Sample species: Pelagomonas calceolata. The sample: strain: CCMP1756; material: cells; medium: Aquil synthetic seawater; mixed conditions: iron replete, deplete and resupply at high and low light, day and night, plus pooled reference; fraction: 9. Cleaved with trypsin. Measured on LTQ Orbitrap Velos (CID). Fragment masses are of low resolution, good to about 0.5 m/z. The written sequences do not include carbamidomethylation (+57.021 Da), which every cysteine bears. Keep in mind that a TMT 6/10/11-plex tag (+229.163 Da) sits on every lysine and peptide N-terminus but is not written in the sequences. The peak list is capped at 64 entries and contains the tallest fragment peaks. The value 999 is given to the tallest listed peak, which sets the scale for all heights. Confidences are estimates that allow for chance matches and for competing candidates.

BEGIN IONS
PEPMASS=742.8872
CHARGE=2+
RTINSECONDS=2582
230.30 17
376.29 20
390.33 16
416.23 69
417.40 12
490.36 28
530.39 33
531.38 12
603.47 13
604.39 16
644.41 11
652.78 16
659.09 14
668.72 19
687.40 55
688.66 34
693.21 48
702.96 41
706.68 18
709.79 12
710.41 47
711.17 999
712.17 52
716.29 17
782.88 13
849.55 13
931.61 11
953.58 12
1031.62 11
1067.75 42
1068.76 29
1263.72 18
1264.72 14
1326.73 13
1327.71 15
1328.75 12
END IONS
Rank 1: CM[Oxidation]VDMINK - 85%
Mods: oxidation on M2 | Theoretical neutral mass: 1483.7603 Da | Source protein: GS catalytic domain-containing protein (PECAL_1P07940, A0A8J2S3P4) | Residues: 611-618 | Species: Pelagomonas calceolata | Order taken from the database: C1-M5
What each peak is:
  416.23 y5-H2O++
  490.36 y2
  376.29 y1
  603.47 y3